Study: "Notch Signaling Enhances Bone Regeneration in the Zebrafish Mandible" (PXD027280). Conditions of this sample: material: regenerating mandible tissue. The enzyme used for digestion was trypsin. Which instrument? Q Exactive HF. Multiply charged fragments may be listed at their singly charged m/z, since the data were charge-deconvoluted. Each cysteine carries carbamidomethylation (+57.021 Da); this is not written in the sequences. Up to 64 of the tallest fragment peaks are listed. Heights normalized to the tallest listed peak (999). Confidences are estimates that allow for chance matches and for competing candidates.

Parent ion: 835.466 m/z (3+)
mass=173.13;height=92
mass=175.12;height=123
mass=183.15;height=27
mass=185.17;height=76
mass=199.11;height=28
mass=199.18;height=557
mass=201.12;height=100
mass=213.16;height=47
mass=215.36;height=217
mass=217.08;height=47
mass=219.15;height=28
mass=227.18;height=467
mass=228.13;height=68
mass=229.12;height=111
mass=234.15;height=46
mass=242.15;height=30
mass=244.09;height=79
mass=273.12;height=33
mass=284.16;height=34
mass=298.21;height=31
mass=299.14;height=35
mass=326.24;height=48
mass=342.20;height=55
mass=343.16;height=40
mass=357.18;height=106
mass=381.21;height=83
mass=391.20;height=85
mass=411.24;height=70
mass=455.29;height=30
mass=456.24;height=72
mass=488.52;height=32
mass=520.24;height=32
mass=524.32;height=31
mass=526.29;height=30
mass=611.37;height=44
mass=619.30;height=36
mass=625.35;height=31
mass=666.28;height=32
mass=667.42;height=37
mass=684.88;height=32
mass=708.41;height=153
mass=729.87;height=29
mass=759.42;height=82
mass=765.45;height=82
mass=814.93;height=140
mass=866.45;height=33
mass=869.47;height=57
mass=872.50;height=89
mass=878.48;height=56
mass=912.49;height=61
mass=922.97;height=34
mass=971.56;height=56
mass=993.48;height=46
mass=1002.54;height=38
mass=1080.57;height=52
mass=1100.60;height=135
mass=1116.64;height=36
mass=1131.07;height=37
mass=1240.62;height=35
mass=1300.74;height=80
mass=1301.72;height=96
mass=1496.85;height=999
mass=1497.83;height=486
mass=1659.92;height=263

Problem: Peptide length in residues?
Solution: Its length is 21 residues.

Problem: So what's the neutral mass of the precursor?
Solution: Result 2503.376 Da; calc: (m/z − 1.00728) × 3.

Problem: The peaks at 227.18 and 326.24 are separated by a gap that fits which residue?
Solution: Spacing 99.06 -> valine (V), residue mass 99.07.

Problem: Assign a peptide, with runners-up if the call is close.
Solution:
* IIVENLYYPVSLEVLHQIFSK | secure, 99%

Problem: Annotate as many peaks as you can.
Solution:
234.15	y2+
381.21	y3+
759.42	y6+
872.50	y7+
971.56	y8+
1100.60	y9+
1300.74	y11+
1496.85	y13+
1659.92	y14+
227.18	b2+
326.24	b3+
455.29	b4+
199.18	a2+
173.13	internal SL-CO
185.17	internal IV-CO
201.12	internal SL
213.16	internal IV
228.13	internal NL
229.12	internal VE
242.15	internal QI
244.09	internal EN
284.16	internal PVS
342.20	internal IVE
343.16	internal VEN
357.18	internal ENL
391.20	internal NLY
520.24	internal ENLY

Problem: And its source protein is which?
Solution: Polypyrimidine tract-binding protein 1 (ptbp3, E7FB37), residues 155 to 175.